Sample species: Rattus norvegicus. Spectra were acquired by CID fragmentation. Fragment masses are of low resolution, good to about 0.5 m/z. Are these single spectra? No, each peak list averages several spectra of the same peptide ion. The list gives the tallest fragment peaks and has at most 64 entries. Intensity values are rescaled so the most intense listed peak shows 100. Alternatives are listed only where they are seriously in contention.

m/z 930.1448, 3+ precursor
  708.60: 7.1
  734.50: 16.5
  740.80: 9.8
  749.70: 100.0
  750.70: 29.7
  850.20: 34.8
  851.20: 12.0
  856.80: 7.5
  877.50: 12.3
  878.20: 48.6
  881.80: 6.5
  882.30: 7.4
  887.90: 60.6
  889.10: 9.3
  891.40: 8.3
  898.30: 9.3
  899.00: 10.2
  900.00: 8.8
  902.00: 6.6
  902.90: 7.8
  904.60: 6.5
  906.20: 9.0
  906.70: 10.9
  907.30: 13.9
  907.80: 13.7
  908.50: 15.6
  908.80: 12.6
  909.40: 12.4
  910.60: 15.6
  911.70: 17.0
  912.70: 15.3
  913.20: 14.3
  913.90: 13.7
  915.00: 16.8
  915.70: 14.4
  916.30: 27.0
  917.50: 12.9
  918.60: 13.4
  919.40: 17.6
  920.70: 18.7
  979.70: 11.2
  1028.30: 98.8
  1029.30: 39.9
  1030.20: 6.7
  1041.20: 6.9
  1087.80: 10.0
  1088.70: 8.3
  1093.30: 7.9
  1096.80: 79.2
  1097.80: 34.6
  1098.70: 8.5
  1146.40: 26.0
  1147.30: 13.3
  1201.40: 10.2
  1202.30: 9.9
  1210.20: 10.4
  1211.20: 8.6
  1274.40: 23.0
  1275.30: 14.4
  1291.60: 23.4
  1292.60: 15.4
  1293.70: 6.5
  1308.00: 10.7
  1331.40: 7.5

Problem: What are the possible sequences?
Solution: KLGAQVHPFVVDC(cam)SQREEIYSAVR (secure, 99%)

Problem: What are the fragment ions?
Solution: 708.60 y6; 734.50 b7; 749.70 y12^2+; 850.20 y22^3+; 856.80 y14^2+; 887.90 y23^3+; 902.90 b16-18^2+; 906.20 y15^2+; 979.70 y16^2+; 1028.30 y17^2+; 1041.20 b18^2+; 1096.80 y18^2+; 1146.40 y19^2+; 1210.20 y20^2+; 1274.40 y22^2+; 1291.60 b12; 1292.60 b12 13C; 1308.00 b23^2+

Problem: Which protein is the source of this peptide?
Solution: Estradiol 17-beta-dehydrogenase 11 (Hsd17b11, Q6AYS8), residues 82 to 105.

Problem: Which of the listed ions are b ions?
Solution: b7, b12, b18 and b23.